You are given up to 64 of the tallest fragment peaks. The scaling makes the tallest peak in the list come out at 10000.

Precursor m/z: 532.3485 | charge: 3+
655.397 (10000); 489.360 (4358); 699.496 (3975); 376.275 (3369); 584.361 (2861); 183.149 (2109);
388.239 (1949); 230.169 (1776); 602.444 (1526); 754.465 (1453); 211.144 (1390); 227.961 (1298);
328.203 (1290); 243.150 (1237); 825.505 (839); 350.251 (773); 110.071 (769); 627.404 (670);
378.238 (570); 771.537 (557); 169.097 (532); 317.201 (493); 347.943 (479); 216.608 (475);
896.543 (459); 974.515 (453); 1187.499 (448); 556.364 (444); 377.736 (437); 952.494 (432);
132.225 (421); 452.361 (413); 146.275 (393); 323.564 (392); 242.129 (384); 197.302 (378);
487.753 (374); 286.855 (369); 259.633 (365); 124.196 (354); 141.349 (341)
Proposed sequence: (tmt)-SAPVAVAAPLIK(tmt)
Conf.: confident, 99%
Formula: C69[13C]8H133N15[15N]2O18
Explained intensity: 76%
Bond coverage: 10 of 11
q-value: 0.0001
Source protein: Ccp84Ae (Ccp84Ae, O97062)
Position in protein: 151-162
Species: Drosophila melanogaster
Precursor neutral mass: 1594.024 Da
Identified fragments:
y1+: 376.275
y2+: 489.360
y3+: 602.444
y4+: 699.496
y4++: 350.251
b1+: 317.201
b2+: 388.239
b4+: 584.361
b5+: 655.397
b6+: 754.465
b7+: 825.505
b8+: 896.543
a4+: 556.364
a5+: 627.404
internal-AP: 169.097
internal-PL-CO: 183.149
internal-PL: 211.144
cleaved tag: 230.169

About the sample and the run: Origin (species): Drosophila melanogaster. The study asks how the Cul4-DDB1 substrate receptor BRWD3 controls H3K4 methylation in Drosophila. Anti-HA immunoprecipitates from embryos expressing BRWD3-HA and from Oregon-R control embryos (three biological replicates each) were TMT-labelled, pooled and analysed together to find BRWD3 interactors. The sample: material: embryos; time: 18-24 h after egg laying; extract: anti-HA immunoprecipitation; mixed conditions: BRWD3-HA IP and Oregon-R control IP, 3 replicates each. Digested with trypsin. The mass spectrometer used was Orbitrap Fusion, with HCD as the fragmentation method.